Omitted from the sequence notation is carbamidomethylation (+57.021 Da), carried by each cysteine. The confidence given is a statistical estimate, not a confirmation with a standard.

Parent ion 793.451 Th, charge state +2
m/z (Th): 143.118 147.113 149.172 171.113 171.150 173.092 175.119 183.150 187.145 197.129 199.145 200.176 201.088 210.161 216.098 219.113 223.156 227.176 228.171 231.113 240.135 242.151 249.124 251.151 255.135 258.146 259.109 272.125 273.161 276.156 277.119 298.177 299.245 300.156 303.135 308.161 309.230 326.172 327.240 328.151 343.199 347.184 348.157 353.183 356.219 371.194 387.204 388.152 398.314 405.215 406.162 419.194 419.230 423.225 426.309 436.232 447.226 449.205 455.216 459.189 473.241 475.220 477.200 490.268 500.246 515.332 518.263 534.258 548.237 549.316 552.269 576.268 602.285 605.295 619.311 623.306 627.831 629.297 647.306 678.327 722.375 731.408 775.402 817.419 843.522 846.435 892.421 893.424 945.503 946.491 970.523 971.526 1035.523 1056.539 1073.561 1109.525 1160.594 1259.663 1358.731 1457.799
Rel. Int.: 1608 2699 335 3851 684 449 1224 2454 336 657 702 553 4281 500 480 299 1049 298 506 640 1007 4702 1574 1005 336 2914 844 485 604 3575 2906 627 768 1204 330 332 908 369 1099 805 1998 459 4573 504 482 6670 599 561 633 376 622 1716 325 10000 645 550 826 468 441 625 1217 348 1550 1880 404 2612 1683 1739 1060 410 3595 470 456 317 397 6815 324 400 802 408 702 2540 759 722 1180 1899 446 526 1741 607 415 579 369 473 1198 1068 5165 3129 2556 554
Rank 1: KVVVSQVDTDNIIR
Confidence in the match: firm
Mods: none
Monoisotopic mass: 1584.8835 Da
Matched intensity: 21%
Residues the ladder does not order: T9-D10, N11-I13
Explained peaks:
y1+: 175.119
y4+: 515.332
y6+: 731.408
y7+: 846.435
y8+: 945.503
y9+: 1073.561
y10+: 1160.594
y11+: 1259.663
y12+: 1358.731
y13+: 1457.799
b2+: 228.171
b3+: 327.240
b4+: 426.309
y9-NH3+: 1056.539
b2-H2O+: 210.161
b3-H2O+: 309.230
a2+: 200.176
a3+: 299.245
a4+: 398.314

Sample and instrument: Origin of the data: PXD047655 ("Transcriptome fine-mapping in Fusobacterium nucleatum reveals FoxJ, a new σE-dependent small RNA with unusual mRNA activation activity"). The sample is from Fusobacterium nucleatum subsp. nucleatum ATCC 23726. Recorded for this sample: strain: ATCC 23726; material: cells; genome: NZ_CP028109.1. The protease here was trypsin. Measured on Orbitrap Fusion (HCD).